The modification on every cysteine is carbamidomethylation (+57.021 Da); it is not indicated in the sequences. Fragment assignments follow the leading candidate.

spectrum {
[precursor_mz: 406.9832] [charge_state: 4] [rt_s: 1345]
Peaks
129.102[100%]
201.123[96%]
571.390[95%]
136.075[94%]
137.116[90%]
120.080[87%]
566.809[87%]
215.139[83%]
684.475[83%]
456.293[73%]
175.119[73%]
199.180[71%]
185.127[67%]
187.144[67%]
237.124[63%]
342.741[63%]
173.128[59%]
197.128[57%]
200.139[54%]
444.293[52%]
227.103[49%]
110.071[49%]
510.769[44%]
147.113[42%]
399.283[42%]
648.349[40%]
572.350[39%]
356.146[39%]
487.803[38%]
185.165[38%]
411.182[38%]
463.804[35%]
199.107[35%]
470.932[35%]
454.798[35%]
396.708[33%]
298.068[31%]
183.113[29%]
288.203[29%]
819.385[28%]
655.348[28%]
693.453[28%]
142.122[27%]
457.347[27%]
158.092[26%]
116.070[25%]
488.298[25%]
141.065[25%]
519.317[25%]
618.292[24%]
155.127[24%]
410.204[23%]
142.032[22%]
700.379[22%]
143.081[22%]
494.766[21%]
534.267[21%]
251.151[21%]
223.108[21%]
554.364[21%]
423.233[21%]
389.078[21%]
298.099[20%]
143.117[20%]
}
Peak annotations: 185.127 y1 +R(+10.01), 457.347 y3 +K(+8.01)K(+8.01), 571.390 y4 +N, 684.475 y5 +L, 342.741 y5++, 399.283 y6++ +I, 463.804 y7++ +E, 470.932 y11+++, 215.139 b2 +LT, 554.364 y4-NH3, 454.798 y7-H2O++, 519.317 y8-H2O++, 197.128 b2-H2O, 187.144 a2, 356.146 int(PEE)
Candidates:
1. LTPEEEEILNK(+8.01)K(+8.01)R(+10.01) [0.99]
Explained intensity: 27% | Bonds covered: 7 of 12 | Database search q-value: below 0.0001 | Observed mass: 1623.904 Da

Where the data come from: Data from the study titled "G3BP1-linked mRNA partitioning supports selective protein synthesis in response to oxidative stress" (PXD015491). The sample analysed here came from Homo sapiens. Conditions of this sample: strain: PC-3; material: cells; extract: streptavidin pull-down of APEX-biotinylated proteins; silac mix: light empty-vector APEX control and heavy APEX-G3BP1. The enzyme used for digestion was trypsin. MS instrument: Orbitrap Fusion Lumos | fragmentation: HCD.